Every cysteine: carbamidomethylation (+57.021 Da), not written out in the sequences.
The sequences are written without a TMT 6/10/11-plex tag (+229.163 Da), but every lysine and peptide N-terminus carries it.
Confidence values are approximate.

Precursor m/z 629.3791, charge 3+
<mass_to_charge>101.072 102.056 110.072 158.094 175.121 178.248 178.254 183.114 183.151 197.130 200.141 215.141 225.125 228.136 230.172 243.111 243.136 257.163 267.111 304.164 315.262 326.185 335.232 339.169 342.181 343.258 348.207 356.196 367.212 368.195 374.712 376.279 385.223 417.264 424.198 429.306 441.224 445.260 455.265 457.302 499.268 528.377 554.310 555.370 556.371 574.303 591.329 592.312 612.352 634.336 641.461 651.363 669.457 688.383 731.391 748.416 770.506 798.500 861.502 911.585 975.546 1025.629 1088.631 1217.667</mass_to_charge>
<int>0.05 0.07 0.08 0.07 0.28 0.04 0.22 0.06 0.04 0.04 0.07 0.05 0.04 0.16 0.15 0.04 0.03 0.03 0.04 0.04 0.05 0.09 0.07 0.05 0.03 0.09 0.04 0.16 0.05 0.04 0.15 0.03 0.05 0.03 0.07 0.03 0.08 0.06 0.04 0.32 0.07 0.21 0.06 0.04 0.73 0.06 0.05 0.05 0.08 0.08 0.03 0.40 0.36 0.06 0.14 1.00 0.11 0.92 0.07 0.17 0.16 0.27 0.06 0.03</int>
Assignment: LNVIEINLPPLHER
Confidence in the match: secure
Modified residues: only the fixed ones
Elemental formula: C83[13C]4H145N22[15N]O23
Calculated mass: 1885.0988 Da
Precursor error: +8.8 ppm
Matched intensity: 83%
Cleavages seen: 13 of 13
From protein: Sigma54 specific transcriptional regulator, Fis family (Dhaf_1014, B8FYI7)
Position in protein: 493-506
Precursor neutral mass: 1885.115 Da
Residues whose order the peaks leave open: none
Marked peaks: 102.056 [immonium E]; 110.072 [immonium H]; 158.094 [y1-NH3+]; 175.121 [y1+]; 200.141 [int IN-CO]; 215.141 [int IE-CO]; 225.125 [int IE-H2O]; 228.136 [int IN]; 230.172 [intact tag]; 243.136 [int IE]; 267.111 [int HE]; 304.164 [y2+]; 315.262 [a1+]; 326.185 [y5++]; 343.258 [b1+]; 348.207 [int PLH]; 374.712 [y6++]; 424.198 [y3-NH3+]; 429.306 [a2+]; 441.224 [y3+]; 445.260 [int PPLH]; 457.302 [b2+]; 528.377 [a3+]; 554.310 [y4+]; 556.371 [b3+]; 574.303 [int PPLHE]; 634.336 [y5-NH3+]; 641.461 [a4+]; 651.363 [y5+]; 669.457 [b4+]; 731.391 [y6-NH3+]; 748.416 [y6+]; 770.506 [a5+]; 798.500 [b5+]; 861.502 [y7+]; 911.585 [b6+]; 975.546 [y8+]; 1025.629 [b7+]; 1088.631 [y9+]; 1217.667 [y10+]

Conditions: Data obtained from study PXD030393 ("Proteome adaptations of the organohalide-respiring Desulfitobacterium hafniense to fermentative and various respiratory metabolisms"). This one is from Desulfitobacterium hafniense DCB-2. Proteins were proteolysed with trypsin. Recorded with HCD fragmentation (instrument: Orbitrap Fusion Lumos).